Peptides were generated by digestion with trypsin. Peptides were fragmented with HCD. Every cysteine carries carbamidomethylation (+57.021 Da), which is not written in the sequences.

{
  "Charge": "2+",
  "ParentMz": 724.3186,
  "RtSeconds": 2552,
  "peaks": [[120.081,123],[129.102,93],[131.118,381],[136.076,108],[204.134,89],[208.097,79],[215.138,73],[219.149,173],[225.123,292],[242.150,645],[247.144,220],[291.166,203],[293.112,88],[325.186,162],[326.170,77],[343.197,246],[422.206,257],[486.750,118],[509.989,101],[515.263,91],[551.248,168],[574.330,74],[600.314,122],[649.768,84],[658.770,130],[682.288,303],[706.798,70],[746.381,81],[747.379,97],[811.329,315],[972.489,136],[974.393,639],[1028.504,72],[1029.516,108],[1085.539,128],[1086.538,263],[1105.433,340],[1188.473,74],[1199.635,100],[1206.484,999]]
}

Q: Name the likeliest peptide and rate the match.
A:
1. LQTMYEMEMSGK	0.99

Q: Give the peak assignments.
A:
129.102: y1-H2O
136.076: imm(Y)
204.134: y2
225.123: b2-NH3
242.150: b2
291.166: y3
293.112: int YE
325.186: b3-H2O
326.170: b3-NH3
343.197: b3
422.206: y4
551.248: y5
658.770: y11-H2O++
682.288: y6
811.329: y7
974.393: y8
1105.433: y9
1188.473: y10-H2O
1206.484: y10

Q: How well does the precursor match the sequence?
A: We calculate m/z 724.3169, so the error is +2.3 ppm.

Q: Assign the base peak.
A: m/z 1206.484 is y10: the last 10 residues (TMYEMEMSGK), charge 1+.